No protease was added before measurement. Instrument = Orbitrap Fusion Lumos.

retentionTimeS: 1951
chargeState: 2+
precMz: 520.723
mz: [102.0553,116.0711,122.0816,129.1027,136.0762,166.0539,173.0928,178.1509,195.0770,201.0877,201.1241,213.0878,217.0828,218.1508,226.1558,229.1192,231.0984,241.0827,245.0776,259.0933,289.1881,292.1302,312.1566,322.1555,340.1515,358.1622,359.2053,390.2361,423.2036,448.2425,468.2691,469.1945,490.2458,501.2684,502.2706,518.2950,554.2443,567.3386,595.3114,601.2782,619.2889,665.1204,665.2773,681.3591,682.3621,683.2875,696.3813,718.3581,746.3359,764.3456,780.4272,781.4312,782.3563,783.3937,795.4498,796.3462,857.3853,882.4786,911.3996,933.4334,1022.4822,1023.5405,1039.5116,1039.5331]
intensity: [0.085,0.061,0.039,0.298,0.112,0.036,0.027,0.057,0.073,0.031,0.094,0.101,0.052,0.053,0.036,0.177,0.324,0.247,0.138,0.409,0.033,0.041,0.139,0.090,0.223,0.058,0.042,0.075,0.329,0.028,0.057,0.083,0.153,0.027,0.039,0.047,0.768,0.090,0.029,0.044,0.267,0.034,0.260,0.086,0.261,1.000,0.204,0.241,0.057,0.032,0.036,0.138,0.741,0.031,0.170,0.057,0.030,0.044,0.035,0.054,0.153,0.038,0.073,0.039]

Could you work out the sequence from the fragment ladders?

The precursor is at m/z 520.723, its charge is 2+, and its neutral mass is 1039.431 Da.

The y series goes from the C-terminus, and its starting value is water plus a proton (19.018):
y1 166.0539: +147.0361 = M(+15.99)
y2 322.1555: +156.1016 = R
y3 423.2036: +101.0481 = T
y4 554.2443: +131.0407 = M
y5 683.2875: +129.0432 = E
y6 782.3563: +99.0688 = V
y7 911.3996: +129.0433 = E
Taking the last y ion from MH+ leaves 129.04 = E

The b-ion series, read from the N-terminus, with a start of 1.007 (one proton):
b2 259.0933: +258.0860 = maybe E + E
b3 358.1622: +99.0689 = V

It matches EEVEMTRM[Oxidation], which is 1039.431 Da by calculation.

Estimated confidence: 99%
Peak assignments:
102.0553	a1
166.0539	y1
201.1241	int EV-CO
229.1192	int EV
231.0984	a2
241.0827	b2-H2O
259.0933	b2
322.1555	y2
340.1515	b3-H2O
358.1622	b3
359.2053	y3-CH4SO
423.2036	y3
469.1945	b4-H2O
490.2458	y4-CH4SO
554.2443	y4
619.2889	y5-CH4SO
665.2773	y5-H2O
683.2875	y5
718.3581	y6-CH4SO
764.3456	y6-H2O
782.3563	y6
857.3853	b7-H2O
911.3996	y7